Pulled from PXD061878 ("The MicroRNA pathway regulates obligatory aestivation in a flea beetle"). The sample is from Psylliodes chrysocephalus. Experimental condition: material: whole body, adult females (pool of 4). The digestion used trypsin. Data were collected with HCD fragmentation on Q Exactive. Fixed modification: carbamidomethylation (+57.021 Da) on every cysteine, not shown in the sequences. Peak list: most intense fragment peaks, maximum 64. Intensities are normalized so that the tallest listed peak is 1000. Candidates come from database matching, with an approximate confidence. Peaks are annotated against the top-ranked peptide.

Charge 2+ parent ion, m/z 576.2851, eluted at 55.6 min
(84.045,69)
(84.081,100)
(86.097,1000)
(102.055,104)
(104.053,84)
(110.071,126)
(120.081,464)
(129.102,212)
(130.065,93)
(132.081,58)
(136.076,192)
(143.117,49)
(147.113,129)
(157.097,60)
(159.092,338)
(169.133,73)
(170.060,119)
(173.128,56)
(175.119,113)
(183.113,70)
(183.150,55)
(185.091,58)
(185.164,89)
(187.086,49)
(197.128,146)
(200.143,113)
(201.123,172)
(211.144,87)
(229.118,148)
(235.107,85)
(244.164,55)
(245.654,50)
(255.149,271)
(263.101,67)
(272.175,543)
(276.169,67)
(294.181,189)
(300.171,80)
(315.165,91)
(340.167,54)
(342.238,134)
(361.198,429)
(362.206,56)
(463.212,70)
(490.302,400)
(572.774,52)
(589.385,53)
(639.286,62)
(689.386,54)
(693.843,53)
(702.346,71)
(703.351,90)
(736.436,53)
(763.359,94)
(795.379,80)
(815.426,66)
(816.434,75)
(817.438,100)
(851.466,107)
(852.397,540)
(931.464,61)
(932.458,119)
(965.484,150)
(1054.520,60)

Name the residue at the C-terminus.
Arginine, i.e. R.

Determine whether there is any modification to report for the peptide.
No, none to report.

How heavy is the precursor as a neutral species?
Using (m/z − 1.00728) × 2, the mass is 1150.556 Da.

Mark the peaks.
y1 175.119, y2 361.198, y4 639.286, y6 795.379, y7 852.397, y8 965.484, b2 300.171, a2 272.175, immonium L/I 86.097, immonium Y 136.076, immonium W 159.092

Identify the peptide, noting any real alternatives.
WLGGVYDWR
ID confidence: confident